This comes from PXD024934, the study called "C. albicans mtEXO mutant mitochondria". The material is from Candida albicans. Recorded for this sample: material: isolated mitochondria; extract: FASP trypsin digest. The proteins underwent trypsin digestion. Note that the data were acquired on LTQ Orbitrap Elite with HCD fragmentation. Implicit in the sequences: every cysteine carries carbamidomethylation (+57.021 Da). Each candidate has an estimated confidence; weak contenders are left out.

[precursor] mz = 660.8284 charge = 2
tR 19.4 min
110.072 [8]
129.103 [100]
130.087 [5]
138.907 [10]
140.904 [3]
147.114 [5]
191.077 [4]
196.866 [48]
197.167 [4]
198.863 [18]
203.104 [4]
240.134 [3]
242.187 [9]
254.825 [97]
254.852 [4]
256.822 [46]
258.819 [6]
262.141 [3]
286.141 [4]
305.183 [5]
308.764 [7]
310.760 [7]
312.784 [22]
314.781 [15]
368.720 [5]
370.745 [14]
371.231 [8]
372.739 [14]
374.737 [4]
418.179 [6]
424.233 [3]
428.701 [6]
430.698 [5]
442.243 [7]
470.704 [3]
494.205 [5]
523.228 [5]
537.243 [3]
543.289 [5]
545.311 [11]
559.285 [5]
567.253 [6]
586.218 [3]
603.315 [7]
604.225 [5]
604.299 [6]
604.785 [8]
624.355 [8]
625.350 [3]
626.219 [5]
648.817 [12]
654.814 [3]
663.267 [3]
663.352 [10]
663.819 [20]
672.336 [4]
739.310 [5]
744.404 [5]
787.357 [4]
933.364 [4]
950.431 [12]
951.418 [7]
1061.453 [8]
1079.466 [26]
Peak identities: {"147.114": "y1 +K", "305.183": "y3 +GT", "442.243": "y4 +H", "543.289": "y5 +T", "672.336": "y6 +E", "787.357": "y7 +D", "950.431": "y8 +Y", "1079.466": "y9 +E", "242.187": "b2 +LK", "371.231": "b3 +E", "537.243": "b9²⁺", "129.103": "y1-H2O", "130.087": "y1-NH3", "424.233": "y4-H2O", "1061.453": "y9-H2O", "110.072": "imm. H"}
Best hit: LKEYDETHGTK (99%)
Chemical formula: C57H89N15O21
Mass error: +4.9 ppm
Cleavages seen: 9 of 10
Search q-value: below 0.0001
Protein match: Divalent metal ion transporter (SMF3, Q5ACZ8)
Residues: 237-247
Precursor neutral mass: 1319.642 Da